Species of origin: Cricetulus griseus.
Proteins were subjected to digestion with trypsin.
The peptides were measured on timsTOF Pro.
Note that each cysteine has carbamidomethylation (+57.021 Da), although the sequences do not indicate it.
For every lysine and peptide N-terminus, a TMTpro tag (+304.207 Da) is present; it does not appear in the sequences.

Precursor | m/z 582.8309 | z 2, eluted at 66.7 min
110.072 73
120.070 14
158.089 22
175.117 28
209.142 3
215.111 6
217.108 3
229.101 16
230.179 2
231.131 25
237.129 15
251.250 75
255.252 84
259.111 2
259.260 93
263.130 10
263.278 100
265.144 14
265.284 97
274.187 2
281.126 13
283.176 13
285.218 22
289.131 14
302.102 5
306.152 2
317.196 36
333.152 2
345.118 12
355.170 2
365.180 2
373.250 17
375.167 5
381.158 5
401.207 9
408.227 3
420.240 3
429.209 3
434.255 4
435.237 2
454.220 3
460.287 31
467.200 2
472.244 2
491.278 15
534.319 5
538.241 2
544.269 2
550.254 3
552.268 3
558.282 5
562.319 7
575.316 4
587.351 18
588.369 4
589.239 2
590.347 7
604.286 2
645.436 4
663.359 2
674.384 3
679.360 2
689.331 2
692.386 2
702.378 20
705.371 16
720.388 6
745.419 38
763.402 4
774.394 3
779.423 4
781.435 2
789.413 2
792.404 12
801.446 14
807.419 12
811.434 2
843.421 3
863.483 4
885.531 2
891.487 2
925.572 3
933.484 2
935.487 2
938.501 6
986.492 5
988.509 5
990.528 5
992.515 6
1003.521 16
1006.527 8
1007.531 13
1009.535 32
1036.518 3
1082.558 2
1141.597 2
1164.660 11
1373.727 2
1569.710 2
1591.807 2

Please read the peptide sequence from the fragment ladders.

Since the precursor at m/z 582.8309 has charge 2+, its neutral mass is 1163.647 Da.

y ladder (C-terminus first), start = water + proton (19.018):
y1 175.117: +156.099 = R
y2 274.187: +99.070 = V
y3 373.250: +99.063 = V
y4 460.287: +87.037 = S
y5 575.316: +115.029 = D
y6 674.384: +99.068 = V
y7 745.419: +71.035 = A
From: last y ion; to: whole peptide (MH+); difference: 419.24 = D with the terminal +304.21

The b-ion series, read from the N-terminus, with a start of 1.007 (one proton):
b1 420.240: +419.233 = D with the terminal +304.21
b2 491.278: +71.038 = A
b3 590.347: +99.069 = V
b4 705.371: +115.024 = D
b5 792.404: +87.033 = S
b7 990.528: +198.124 = a gap consistent with V + V
The gap from the last b ion to the whole peptide (MH+, less water) is 156.12, which corresponds to R

DAVDSVVR, calculated mass 1163.647 Da, is the peptide that was matched.

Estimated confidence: 99%
Fragment ions: 175.117 y1 | 274.187 y2 | 373.250 y3 | 460.287 y4 | 575.316 y5 | 674.384 y6 | 745.419 y7 | 420.240 b1 | 491.278 b2 | 590.347 b3 | 705.371 b4 | 792.404 b5 | 990.528 b7 | 558.282 y5-NH3 | 774.394 b5-H2O | 1164.660 precursor